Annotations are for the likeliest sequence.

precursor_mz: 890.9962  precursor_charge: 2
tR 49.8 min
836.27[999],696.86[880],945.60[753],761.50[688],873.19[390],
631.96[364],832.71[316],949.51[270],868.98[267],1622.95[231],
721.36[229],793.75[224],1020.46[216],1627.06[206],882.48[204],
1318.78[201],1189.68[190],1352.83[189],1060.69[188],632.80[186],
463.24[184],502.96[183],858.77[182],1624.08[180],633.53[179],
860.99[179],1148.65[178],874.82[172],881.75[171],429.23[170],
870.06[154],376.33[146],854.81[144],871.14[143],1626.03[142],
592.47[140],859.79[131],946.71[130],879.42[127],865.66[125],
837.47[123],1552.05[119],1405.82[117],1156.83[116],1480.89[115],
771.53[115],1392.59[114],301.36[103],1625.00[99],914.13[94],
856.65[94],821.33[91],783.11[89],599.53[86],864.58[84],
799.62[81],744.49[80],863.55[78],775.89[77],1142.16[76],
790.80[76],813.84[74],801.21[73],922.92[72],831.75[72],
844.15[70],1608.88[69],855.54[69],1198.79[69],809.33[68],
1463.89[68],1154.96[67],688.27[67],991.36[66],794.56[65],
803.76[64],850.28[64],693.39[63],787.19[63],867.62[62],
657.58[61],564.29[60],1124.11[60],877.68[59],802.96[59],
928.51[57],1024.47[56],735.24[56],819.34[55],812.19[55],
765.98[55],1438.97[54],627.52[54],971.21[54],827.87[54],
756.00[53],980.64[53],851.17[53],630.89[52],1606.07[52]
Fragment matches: {"y1 +K(tmt)": 376.33, "y2 +S": 463.24, "y3 +K(ac)": 633.53, "y4 +Q": 761.50, "y5 +A": 832.71, "y6 +I": 945.60, "y7 +D": 1060.69, "y8 +E": 1189.68, "y9 +Y": 1352.83, "y10 +Q": 1480.89, "b1 +(tmt)-A": 301.36, "b2 +Q": 429.23, "b3 +Y": 592.47, "b4 +E": 721.36, "b5 +D": 836.27, "b6 +I": 949.51, "b7 +A": 1020.46, "b8 +Q": 1148.65, "b9 +K(ac)": 1318.78, "b10 +S": 1405.82, "y4-NH3": 744.49, "y6-NH3": 928.51, "y10-NH3": 1463.89, "b5-NH3": 819.34, "a3": 564.29, "a4": 693.39, "b5 isotope": 837.47, "y6 isotope": 946.71}
Best match: (tmt)-AQYEDIAQK(ac)SK(tmt) - high, 99%
Modifications: a TMT 6/10/11-plex tag on the N-terminus, acetylation on K9 and a TMT 6/10/11-plex tag on K11
Elemental formula: C73[13C]8H131N17[15N]2O25
Monoisotopic mass: 1779.9773 Da
Explained intensity: 42%
Cleavages seen: 10 of 10
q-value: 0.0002
Protein match: Keratin, type II cytoskeletal 1 (KRT1, P04264)
Species: Homo sapiens
Measured neutral mass: 1779.978 Da
Order taken from the database: none

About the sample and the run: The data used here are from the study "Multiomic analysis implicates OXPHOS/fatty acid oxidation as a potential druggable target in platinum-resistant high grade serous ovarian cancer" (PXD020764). Source species: Homo sapiens. The peptides result from digestion with trypsin. Data were collected with CID fragmentation on Orbitrap Fusion. Fragment m/z values are accurate only to about 0.5.